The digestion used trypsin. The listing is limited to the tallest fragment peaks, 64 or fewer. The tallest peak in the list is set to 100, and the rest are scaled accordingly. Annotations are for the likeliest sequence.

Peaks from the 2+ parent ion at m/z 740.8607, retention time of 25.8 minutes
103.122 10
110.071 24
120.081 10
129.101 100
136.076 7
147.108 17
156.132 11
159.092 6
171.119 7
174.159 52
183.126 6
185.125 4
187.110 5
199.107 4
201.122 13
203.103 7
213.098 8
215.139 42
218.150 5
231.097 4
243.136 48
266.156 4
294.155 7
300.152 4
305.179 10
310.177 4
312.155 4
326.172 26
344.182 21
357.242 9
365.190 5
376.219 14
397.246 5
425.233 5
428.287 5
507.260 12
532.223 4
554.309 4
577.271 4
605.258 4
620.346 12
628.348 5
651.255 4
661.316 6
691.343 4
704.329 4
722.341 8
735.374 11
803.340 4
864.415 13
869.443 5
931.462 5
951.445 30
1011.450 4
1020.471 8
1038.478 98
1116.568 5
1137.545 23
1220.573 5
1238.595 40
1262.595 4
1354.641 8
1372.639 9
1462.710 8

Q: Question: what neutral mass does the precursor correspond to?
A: Take the m/z, subtract 1.00728, multiply what remains by 2, and you get 1479.707 Da.

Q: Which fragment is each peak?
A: 129.101 = y1-H2O, 187.110 = int VS, 201.122 = y2-NH3, 203.103 = int ET-CO, 215.139 = a2, 218.150 = y2, 231.097 = int ET, 243.136 = b2, 305.179 = y3, 326.172 = b3-H2O, 344.182 = b3, 376.219 = y4, 507.260 = y5, 620.346 = y6, 735.374 = y7, 864.415 = y8, 951.445 = y9, 1020.471 = y10-H2O, 1038.478 = y10, 1137.545 = y11, 1220.573 = y12-H2O, 1238.595 = y12

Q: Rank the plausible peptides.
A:
  IETVSSEDLMASAK 0.99